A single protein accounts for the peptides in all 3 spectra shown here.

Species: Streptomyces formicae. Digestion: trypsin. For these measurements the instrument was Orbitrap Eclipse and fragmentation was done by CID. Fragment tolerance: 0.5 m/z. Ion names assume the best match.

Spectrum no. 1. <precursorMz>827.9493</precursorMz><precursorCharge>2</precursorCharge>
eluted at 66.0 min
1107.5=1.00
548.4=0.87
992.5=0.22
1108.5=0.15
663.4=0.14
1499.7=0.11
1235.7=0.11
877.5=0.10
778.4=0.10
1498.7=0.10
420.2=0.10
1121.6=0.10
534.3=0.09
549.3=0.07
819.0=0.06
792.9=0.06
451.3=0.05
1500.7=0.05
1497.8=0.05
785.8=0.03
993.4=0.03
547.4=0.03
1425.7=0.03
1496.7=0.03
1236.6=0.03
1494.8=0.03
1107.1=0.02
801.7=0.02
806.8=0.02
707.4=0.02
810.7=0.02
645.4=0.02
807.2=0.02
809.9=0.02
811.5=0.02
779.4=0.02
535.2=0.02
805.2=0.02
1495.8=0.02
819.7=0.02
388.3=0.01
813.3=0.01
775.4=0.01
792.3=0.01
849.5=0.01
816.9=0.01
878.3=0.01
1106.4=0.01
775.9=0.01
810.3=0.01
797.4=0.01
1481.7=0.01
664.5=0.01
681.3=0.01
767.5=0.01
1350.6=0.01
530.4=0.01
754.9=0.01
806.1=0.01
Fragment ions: 420.2 -> b1, 451.3 -> y1, 534.3 -> b2, 535.2 -> b2 iso1, 548.4 -> y2, 549.3 -> y2 iso1, 663.4 -> y3, 664.5 -> y3 iso1, 778.4 -> y4 or b4, 819.0 -> p-H2O 2+, 877.5 -> y5, 992.5 -> b6, 993.4 -> b6 iso1, 1107.5 -> b7, 1108.5 -> b7 iso1, 1121.6 -> y7, 1235.7 -> y8, 1236.6 -> y8 iso1
Sequence: [TMTpro]-DNPFVDDPK[TMTpro] (confidence 99%)

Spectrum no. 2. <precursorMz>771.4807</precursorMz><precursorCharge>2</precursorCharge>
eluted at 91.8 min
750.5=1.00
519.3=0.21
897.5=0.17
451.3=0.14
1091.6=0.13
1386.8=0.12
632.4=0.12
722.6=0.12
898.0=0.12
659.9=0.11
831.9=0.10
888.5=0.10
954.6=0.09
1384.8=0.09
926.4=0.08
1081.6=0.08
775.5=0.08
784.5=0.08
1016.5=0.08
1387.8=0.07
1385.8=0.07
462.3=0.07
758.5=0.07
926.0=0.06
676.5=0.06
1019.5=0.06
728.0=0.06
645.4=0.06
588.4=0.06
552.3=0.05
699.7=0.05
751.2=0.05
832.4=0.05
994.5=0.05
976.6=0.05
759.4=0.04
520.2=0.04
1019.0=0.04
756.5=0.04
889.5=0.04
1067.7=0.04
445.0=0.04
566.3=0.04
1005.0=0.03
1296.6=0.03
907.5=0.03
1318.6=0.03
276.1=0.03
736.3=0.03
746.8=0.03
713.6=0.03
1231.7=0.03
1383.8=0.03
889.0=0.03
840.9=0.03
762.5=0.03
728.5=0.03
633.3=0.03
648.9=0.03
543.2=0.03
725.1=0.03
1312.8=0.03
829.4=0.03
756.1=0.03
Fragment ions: 451.3 -> y1, 566.3 -> y2, 588.4 -> b3, 645.4 -> b4, 713.6 -> y3, 758.5 -> b5, 759.4 -> b5 iso1, 762.5 -> p-H2O 2+, 784.5 -> y4, 829.4 -> b6, 897.5 -> y5, 954.6 -> y6, 976.6 -> b7, 1067.7 -> y7, 1091.6 -> b8
Sequence: [TMTpro]-GLLGIAFDK[TMTpro] (confidence 99%)

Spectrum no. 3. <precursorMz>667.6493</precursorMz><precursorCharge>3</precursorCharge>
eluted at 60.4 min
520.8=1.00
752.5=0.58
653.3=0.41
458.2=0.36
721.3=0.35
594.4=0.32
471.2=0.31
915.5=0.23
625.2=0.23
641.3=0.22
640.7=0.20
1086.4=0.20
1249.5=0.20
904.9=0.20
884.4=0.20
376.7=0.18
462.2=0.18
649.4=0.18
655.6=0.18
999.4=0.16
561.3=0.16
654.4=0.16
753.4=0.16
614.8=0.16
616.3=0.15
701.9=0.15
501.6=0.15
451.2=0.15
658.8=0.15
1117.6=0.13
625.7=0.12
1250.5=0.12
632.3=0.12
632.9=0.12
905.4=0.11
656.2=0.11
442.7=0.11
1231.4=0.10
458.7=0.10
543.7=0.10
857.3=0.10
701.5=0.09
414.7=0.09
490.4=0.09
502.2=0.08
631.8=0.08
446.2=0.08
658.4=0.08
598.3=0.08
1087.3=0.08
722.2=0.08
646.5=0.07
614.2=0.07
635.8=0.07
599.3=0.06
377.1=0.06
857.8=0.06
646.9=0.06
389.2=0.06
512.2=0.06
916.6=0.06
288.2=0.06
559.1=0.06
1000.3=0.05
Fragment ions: 288.2 -> y2, 389.2 -> y3, 442.7 -> y7 2+, 446.2 -> y4, 458.2 -> b5 2+, 462.2 -> a2, 490.4 -> b2, 543.7 -> y9 2+, 561.3 -> y5, 616.3 -> y10-H2O 2+, 625.2 -> y10 2+, 631.8 -> b8-H2O 2+, 641.3 -> b8 2+, 653.3 -> b3, 654.4 -> b3 iso1, 721.3 -> y6, 722.2 -> y6 iso1, 752.5 -> b4, 753.4 -> b4 iso1, 857.3 -> b12 2+, 884.4 -> y7, 904.9 -> b13-H2O 2+, 915.5 -> b5, 916.6 -> b5 iso1, 999.4 -> y8, 1000.3 -> y8 iso1, 1086.4 -> y9, 1087.3 -> y9 iso1, 1117.6 -> b7, 1231.4 -> y10-H2O, 1249.5 -> y10, 1250.5 -> y10 iso1
Sequence: [TMTpro]-GQYVYSDYC[Carbamidomethyl]DGTIR (confidence 99%)

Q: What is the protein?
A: Glucose/Sorbosone dehydrogenase domain-containing protein (KY5_7990c, A0A291QN65).

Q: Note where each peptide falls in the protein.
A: GLLGIAFDK (96-104), DNPFVDDPK (206-214), GQYVYSDYCDGTIR (317-330).

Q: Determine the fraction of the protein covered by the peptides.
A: 8%, that is 32 of 378 residues.